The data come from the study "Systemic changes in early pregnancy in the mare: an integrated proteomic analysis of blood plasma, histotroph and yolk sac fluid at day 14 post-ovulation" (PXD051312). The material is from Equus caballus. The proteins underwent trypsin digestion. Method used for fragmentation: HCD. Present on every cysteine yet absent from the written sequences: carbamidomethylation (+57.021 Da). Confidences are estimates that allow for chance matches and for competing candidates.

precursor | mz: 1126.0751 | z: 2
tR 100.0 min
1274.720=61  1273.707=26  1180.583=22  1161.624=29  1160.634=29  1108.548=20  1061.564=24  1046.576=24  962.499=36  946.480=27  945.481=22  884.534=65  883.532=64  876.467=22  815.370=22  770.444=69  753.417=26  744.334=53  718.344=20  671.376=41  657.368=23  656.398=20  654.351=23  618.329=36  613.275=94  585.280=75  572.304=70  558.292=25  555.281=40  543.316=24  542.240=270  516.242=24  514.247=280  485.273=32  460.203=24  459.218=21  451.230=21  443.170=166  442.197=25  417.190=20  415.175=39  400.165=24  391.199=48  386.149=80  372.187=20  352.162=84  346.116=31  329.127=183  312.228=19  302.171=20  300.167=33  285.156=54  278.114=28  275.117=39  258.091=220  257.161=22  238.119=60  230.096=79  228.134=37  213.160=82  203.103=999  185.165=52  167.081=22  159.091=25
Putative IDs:
  IVVSSGLNIYNLYAPCAGGVPS - 99%
PTMs: only the fixed ones | Chemical formula: C101H159N25O31S | Precursor error: +0.1 ppm | Bonds covered: 13 of 21 | Measured neutral mass: 2250.136 Da | Termini: one end was not made by the enzyme
Assigned peaks:
203.103,y2
542.240,internal PCAGGV
329.127,internal APC
443.170,internal PCAGG
213.160,b2
386.149,internal PCAG
770.444,b8
884.534,b9 isotope
883.532,b9
285.156,internal GLN
744.334,y8
185.165,a2
391.199,internal NIY
346.116,internal CAGG
1160.634,b11
1273.707,b12
753.417,b8-NH3
1046.576,b10
543.316,b6
400.165,internal APCA
815.370,y9
302.171,y3
372.187,internal SGLN
656.398,b7
312.228,b3